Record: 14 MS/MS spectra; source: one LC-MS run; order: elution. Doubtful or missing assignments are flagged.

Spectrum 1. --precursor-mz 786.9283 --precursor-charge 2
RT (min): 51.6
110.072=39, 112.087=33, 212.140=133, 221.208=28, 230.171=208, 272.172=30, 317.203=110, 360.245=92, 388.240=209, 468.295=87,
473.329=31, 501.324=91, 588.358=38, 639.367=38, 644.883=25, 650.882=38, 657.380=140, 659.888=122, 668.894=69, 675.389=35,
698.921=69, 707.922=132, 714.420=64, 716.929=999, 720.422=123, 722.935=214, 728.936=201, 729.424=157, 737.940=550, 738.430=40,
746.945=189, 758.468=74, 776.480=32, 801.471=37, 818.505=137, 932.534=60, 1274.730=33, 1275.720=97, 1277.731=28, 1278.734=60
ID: (tmt)-SAISS(ph)PPRPVPR, firm, 99%
Share of listed intensity explained: 37%
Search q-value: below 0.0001
Order not shown by the fragments: P6-R8, P9-V10, P11-R12
Peak assignments: 737.940 [precursor-H3PO4²⁺]; 388.240 [b2]; 230.171 [whole tag]; 657.380 [b5-H3PO4]; 818.505 [y7]; 317.203 [b1]; 360.245 [a2]; 501.324 [b3]; 468.295 [y4]; 588.358 [b4]; 650.882 [b11-H3PO4²⁺]; 801.471 [y7-NH3]; 112.087 [immonium R-NH3]; 473.329 [a3]; 272.172 [y2]

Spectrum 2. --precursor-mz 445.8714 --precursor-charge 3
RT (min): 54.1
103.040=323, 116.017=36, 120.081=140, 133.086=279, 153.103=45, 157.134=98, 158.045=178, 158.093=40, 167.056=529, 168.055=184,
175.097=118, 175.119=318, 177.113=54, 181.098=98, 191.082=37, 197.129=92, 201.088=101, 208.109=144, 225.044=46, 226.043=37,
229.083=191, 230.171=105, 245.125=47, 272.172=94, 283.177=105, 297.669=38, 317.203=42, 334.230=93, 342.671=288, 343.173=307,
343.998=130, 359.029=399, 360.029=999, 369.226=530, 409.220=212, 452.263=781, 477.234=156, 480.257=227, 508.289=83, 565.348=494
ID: (tmt)-SC(cam)SS(ph)PVFSR, fair, 80% / (tmt)-SC(cam)S(ph)SPVFSR, speculative, 10%
Peak assignments, taking the likeliest candidate: 175.119 [y1]; 409.220 [y3]; 477.234 [b2]; 120.081 [immonium F]; 230.171 [whole tag]; 508.289 [y4]; 245.125 [y2-NH3]; 317.203 [b1]; 158.093 [y1-NH3]

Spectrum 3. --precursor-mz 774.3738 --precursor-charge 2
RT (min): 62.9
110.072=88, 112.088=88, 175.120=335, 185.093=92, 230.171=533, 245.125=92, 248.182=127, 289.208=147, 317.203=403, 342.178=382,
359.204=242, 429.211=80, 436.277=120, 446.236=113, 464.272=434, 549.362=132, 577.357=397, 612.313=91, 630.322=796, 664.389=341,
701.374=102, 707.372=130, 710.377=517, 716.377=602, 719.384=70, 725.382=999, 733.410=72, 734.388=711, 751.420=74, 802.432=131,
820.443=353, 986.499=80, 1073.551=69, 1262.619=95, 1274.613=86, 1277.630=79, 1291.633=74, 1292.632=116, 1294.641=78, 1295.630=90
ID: (tmt)-SFISSS(ph)PSSPSR, good, 95%
Share of listed intensity explained: 67%
Order not shown by the fragments: P7-S8, P10-S11
Peak assignments: 725.382 [precursor-H3PO4²⁺]; 630.322 [y6]; 230.171 [whole tag]; 464.272 [b2]; 317.203 [b1]; 577.357 [b3]; 342.178 [y3-NH3]; 820.443 [b6-H3PO4]; 664.389 [b4]; 175.120 [y1]; 359.204 [y3]; 289.208 [a1]; 549.362 [a3]; 436.277 [a2]; 446.236 [y4]; 245.125 [y2-NH3]; 185.093 [int PS]; 612.313 [y6-H2O]; 112.088 [immonium R-NH3]; 986.499 [y10-H3PO4]; 429.211 [y4-NH3]; 751.420 [b5]; 733.410 [b5-H2O]

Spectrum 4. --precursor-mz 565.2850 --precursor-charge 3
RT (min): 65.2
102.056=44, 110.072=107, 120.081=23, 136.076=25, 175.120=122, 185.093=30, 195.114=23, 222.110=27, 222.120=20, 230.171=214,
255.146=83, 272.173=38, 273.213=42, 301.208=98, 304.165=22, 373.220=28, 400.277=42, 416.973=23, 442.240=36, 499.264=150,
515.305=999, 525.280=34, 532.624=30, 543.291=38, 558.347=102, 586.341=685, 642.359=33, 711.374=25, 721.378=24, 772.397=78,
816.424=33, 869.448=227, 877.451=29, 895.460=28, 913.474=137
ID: (tmt)-AVDAPPSSVTS(ph)TPR, fair, 65% / (tmt)-AVDAPPSSVT(ph)STPR, speculative, 20% / (tmt)-AVDAPPSSVTST(ph)PR, speculative, 5%
Peak assignments, taking the likeliest candidate: 515.305 [b3]; 586.341 [b4]; 230.171 [whole tag]; 913.474 [y9-H3PO4]; 175.120 [y1]; 558.347 [a4]; 301.208 [b1]; 255.146 [y2-NH3]; 273.213 [a1]; 400.277 [b2]; 543.291 [y5-H3PO4]; 272.173 [y2]; 442.240 [y4-H3PO4]; 816.424 [y8-H3PO4]; 642.359 [y6-H3PO4]; 185.093 [int PS]; 532.624 [precursor-H3PO4³⁺]; 373.220 [y3]; 195.114 [int PP]

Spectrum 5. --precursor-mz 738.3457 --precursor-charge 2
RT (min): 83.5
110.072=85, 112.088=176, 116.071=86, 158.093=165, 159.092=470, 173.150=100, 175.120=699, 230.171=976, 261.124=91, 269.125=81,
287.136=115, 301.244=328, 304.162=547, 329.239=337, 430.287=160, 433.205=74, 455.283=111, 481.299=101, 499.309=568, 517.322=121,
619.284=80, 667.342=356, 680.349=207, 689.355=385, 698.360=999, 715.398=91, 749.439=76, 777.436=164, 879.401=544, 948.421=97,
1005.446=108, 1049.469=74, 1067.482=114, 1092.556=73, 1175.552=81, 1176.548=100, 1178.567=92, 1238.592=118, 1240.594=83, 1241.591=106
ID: (tmt)-VTS(ph)PYWEER, firm, 99%
Share of listed intensity explained: 63%
Order not shown by the fragments: P4-Y5
Peak assignments: 230.171 [whole tag]; 175.120 [y1]; 499.309 [b3-H3PO4]; 304.162 [y2]; 879.401 [y6]; 159.092 [immonium W]; 689.355 [precursor-H3PO4²⁺]; 329.239 [b1]; 301.244 [a1]; 112.088 [immonium R-NH3]; 158.093 [y1-NH3]; 430.287 [b2]; 287.136 [y2-NH3]; 948.421 [y7-H3PO4]; 261.124 [int PY]; 619.284 [y4]; 433.205 [y3]; 1049.469 [y8-H3PO4]

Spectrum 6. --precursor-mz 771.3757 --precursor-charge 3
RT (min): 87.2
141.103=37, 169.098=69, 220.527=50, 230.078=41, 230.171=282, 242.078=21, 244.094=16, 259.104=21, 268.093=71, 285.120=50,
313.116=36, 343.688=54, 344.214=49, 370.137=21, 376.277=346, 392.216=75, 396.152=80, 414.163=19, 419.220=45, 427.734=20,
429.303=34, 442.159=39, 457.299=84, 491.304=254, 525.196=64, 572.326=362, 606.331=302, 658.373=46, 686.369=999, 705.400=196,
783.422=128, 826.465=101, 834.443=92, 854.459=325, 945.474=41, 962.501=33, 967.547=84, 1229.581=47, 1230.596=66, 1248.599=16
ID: (tmt)-GGIDNPAIT(ph)SDQEVDDK(tmt), tentative, 50% / (tmt)-GGIDNPAITS(ph)DQEVDDK(tmt), tentative, 50%
Peak assignments, taking the likeliest candidate: 686.369 [b5]; 572.326 [b4]; 376.277 [y1]; 854.459 [b7]; 606.331 [y3]; 230.171 [whole tag]; 491.304 [y2]; 705.400 [y4]; 783.422 [b6]; 826.465 [a7]; 834.443 [y5]; 967.547 [b8]; 457.299 [b3]; 169.098 [int PA]; 344.214 [b2]; 658.373 [a5]; 945.474 [y6-NH3]; 230.078 [int DN]; 141.103 [int PA-CO]; 429.303 [a3]; 962.501 [y6]; 244.094 [int DQ]

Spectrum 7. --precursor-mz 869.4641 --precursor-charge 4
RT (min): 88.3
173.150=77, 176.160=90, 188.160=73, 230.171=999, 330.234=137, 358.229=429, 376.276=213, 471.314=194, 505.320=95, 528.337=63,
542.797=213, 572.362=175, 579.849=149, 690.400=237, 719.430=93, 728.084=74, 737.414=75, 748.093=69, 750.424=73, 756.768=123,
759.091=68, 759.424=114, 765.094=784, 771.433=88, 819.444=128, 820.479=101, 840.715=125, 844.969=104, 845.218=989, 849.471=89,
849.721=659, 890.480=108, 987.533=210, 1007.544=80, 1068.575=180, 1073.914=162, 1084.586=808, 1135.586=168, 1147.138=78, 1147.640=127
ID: (tmt)-QLTFTAEDSGK(tmt)ESK(tmt)T(ph)PPAEGQEK(tmt), tentative, 55% / (tmt)-QLTFTAEDSGK(tmt)ES(ph)K(tmt)TPPAEGQEK(tmt), speculative, 25% / (tmt)-QLTFTAEDS(ph)GK(tmt)ESK(tmt)TPPAEGQEK(tmt), speculative, 15%
Peak assignments, taking the likeliest candidate: 230.171 [whole tag]; 1084.586 [y8]; 358.229 [b1]; 690.400 [y4]; 376.276 [y1]; 542.797 [y8²⁺]; 987.533 [y7]; 471.314 [b2]; 572.362 [b3]; 1135.586 [b8]; 330.234 [a1]; 819.444 [y5]; 1147.640 [b15-H3PO4²⁺ 13C]; 890.480 [y6]; 844.969 [precursor-H3PO4⁴⁺]; 820.479 [b5]; 505.320 [y2]; 719.430 [b4]; 1147.138 [b15-H3PO4²⁺]; 737.414 [b14³⁺]

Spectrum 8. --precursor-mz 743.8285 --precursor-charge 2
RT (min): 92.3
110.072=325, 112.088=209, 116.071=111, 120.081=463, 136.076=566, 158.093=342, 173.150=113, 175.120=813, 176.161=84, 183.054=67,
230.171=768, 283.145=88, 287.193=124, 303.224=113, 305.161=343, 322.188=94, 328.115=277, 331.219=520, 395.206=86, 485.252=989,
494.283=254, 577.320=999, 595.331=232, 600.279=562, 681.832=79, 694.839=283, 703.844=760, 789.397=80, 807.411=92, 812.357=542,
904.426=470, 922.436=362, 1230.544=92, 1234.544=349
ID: (tmt)-TYT(ph)PDDYFR, firm, 99%
Share of listed intensity explained: 75%
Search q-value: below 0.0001
Order not shown by the fragments: P4-D5
Peak assignments: 577.320 [b3-H3PO4]; 485.252 [y3]; 175.120 [y1]; 230.171 [whole tag]; 136.076 [immonium Y]; 600.279 [y4]; 812.357 [y6]; 331.219 [b1]; 904.426 [b6-H3PO4]; 120.081 [immonium F]; 305.161 [y2-NH3]; 158.093 [y1-NH3]; 694.839 [precursor-H3PO4²⁺]; 328.115 [int PDD]; 494.283 [b2]; 112.088 [immonium R-NH3]; 303.224 [a1]; 322.188 [y2]; 789.397 [b5-H3PO4]

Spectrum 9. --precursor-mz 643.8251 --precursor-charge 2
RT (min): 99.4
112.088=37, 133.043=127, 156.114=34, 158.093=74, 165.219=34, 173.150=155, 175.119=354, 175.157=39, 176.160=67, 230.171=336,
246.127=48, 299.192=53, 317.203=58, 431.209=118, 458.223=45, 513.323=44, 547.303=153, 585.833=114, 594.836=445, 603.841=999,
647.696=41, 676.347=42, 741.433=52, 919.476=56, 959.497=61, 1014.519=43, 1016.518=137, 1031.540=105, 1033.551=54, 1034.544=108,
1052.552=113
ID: (tmt)-SLT(ph)EVC(cam)LR, fair, 75% / (tmt)-S(ph)LTEVC(cam)LR, speculative, 20%
Peak assignments, taking the likeliest candidate: 594.836 [precursor-H3PO4²⁺]; 175.119 [y1]; 230.171 [whole tag]; 547.303 [y4]; 133.043 [immonium C(cam)]; 431.209 [y3-NH3]; 158.093 [y1-NH3]; 317.203 [b1]; 741.433 [b5-H3PO4]; 513.323 [b3-H3PO4]; 676.347 [y5]; 112.088 [immonium R-NH3]

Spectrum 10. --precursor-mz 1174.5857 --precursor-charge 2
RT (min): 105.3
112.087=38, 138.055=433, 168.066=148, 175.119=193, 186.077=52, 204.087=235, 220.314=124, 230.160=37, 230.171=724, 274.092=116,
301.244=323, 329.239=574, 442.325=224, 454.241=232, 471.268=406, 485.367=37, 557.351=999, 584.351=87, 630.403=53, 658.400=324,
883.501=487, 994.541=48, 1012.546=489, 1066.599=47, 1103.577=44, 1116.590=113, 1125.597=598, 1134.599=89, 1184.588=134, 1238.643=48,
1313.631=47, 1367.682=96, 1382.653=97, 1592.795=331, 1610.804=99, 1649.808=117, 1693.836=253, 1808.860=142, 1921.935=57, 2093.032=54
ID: (tmt)-VLDTPLS(ph)EGDEPTTLPAQR, firm, 98%
Share of listed intensity explained: 80%
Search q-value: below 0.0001
Order not shown by the fragments: P5-S7, G9-D10, P12-T14, P16-Q18
Peak assignments: 557.351 [b3]; 230.171 [whole tag]; 1125.597 [precursor-H3PO4²⁺]; 329.239 [b1]; 1012.546 [y9]; 883.501 [y8]; 471.268 [y4]; 1592.795 [y15-H3PO4]; 658.400 [b4]; 301.244 [a1]; 1693.836 [y16-H3PO4]; 454.241 [y4-NH3]; 442.325 [b2]; 175.119 [y1]; 1808.860 [y17-H3PO4]; 1184.588 [y11]; 1382.653 [y13-H3PO4]; 1367.682 [b11-H3PO4]; 584.351 [y5]; 630.403 [a4]; 994.541 [y9-H2O]; 1238.643 [b10-H3PO4]; 1313.631 [y12]; 1066.599 [b8-H3PO4]; 112.087 [immonium R-NH3]

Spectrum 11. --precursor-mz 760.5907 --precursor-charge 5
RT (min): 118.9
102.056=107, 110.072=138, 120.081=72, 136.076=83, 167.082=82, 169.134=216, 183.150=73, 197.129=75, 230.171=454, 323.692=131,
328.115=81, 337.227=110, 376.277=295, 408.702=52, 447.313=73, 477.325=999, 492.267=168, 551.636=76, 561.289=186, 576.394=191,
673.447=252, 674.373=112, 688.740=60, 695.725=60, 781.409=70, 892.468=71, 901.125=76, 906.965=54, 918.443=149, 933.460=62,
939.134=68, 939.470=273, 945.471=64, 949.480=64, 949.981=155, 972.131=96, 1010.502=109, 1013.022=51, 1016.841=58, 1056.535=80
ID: (tmt)-FDS(ph)LEDSPEEREPLQK(tmt)FPDDVNPVTK(tmt), good, 90%
Share of listed intensity explained: 62%
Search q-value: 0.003
Order not shown by the fragments: F1-D2, S3-D19, D20-N22
Peak assignments: 477.325 [y2]; 230.171 [whole tag]; 376.277 [y1]; 673.447 [y4]; 169.134 [int PV-CO]; 576.394 [y3]; 561.289 [b3-H3PO4]; 492.267 [b2]; 918.443 [b6-H3PO4]; 674.373 [b4-H3PO4]; 337.227 [y4²⁺]; 102.056 [immonium E]; 328.115 [int PDD]; 197.129 [int PV]; 120.081 [immonium F]; 933.460 [b19³⁺]

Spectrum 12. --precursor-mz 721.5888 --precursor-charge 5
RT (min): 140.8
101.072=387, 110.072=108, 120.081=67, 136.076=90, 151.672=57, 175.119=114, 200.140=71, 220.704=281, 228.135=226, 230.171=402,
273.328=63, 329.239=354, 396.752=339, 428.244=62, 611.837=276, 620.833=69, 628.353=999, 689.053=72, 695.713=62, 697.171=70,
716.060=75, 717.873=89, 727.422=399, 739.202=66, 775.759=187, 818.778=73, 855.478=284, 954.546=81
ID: (tmt)-VPSDVQVVQYQELK(tmt)PDHSHS(ph)PYK(tmt)R, fair, 75% / (tmt)-VPSDVQVVQYQELK(tmt)PDHS(ph)HSPYK(tmt)R, speculative, 15%
Peak assignments, taking the likeliest candidate: 628.353 [b4]; 230.171 [whole tag]; 727.422 [b5]; 101.072 [immonium Q]; 329.239 [b1]; 396.752 [y4²⁺]; 855.478 [b6]; 611.837 [y8-H3PO4²⁺]; 228.135 [int VQ]; 175.119 [y1]; 110.072 [immonium H]; 136.076 [immonium Y]; 717.873 [y10-H3PO4²⁺]; 954.546 [b7]; 200.140 [int VQ-CO]

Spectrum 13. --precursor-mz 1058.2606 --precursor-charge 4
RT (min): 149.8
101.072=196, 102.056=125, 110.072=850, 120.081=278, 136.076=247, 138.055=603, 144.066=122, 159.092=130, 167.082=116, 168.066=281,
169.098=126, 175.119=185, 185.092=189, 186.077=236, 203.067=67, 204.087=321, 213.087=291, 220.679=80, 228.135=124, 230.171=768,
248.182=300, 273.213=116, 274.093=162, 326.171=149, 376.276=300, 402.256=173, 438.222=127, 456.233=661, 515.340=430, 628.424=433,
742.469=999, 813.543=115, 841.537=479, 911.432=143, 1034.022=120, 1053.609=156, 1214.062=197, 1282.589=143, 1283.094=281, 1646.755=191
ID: (tmt)-ATLLNVPDLSDSIHSANASERDDISEIQSLAS(ph)DHSGR, speculative, 35% / (tmt)-ATLLNVPDLSDSIHSANASERDDISEIQS(ph)LASDHSGR, speculative, 30% / (tmt)-ATLLNVPDLSDSIHSANASERDDISEIQSLASDHS(ph)GR, speculative, 10% / (tmt)-ATLLNVPDLSDSIHSANAS(ph)ERDDISEIQSLASDHSGR, speculative, 5% / other, speculative, 20%
Peak assignments, taking the likeliest candidate: 742.469 [b5]; 110.072 [immonium H]; 230.171 [whole tag]; 456.233 [y4]; 841.537 [b6]; 628.424 [b4]; 515.340 [b3]; 213.087 [int PD]; 1283.094 [y24-H3PO4²⁺ 13C]; 1214.062 [y23-H3PO4²⁺]; 101.072 [immonium Q]; 185.092 [int PD-CO]; 175.119 [y1]; 402.256 [b2]; 1053.609 [b8]; 326.171 [int PDL]; 911.432 [y9-H3PO4]; 1282.589 [y24-H3PO4²⁺]; 438.222 [y4-H2O]; 102.056 [immonium E]; 228.135 [int LN]; 273.213 [a1]; 813.543 [a6]; 203.067 [int SD]

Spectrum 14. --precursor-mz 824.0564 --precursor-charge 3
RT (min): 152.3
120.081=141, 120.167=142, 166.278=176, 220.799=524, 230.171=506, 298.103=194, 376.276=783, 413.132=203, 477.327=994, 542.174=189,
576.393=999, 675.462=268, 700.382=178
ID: (ac)-S(ph)GEDEQQEQTIAEDLVVTK(tmt), good, 90%
Share of listed intensity explained: 78%
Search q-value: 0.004
Order not shown by the fragments: S1-L15
Peak assignments: 576.393 [y3]; 477.327 [y2]; 376.276 [y1]; 230.171 [whole tag]; 675.462 [y4]; 413.132 [b4-H3PO4]; 298.103 [b3-H3PO4]; 542.174 [b5-H3PO4]

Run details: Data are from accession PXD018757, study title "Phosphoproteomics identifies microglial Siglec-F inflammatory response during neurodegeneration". The biological source of the sample is Mus musculus. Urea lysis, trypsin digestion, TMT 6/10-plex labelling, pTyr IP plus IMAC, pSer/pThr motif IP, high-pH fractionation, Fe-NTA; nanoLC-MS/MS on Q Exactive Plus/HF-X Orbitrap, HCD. Recorded for this sample: method: TMT labelled, phosphopeptide enrichment, LC-MS/MS. The digesting enzyme was trypsin. Fragmentation = HCD.